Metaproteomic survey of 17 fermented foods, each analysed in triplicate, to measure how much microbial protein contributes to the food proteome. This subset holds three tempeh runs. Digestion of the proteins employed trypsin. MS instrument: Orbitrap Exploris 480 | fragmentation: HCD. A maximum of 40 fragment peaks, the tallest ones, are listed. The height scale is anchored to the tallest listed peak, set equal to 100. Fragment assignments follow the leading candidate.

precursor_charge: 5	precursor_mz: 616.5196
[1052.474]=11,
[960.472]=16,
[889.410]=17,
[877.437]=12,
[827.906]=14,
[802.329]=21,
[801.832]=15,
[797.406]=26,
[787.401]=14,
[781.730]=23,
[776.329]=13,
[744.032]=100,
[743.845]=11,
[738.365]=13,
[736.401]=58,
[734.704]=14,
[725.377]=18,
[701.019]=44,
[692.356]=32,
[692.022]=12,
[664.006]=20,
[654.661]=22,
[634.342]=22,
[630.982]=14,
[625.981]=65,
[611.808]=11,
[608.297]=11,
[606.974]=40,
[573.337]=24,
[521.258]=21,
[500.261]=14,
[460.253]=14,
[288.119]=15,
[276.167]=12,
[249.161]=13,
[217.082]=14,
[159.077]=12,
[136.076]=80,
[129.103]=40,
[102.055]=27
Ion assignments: 460.253 = y4 | 573.337 = y5 | 736.401 = y6 | 606.974 = b15+++ | 625.981 = b16+++ | 701.019 = b18+++ | 744.032 = b19+++ | 781.730 = b20+++ | 129.103 = y1-H2O | 217.082 = internal TN(+0.98) | 102.055 = imm(E) | 136.076 = imm(Y)
Potential peptides:
1) C(+57.02)TLNRNALRRPSYTN(+0.98)GPQEIYIQQGK - 25%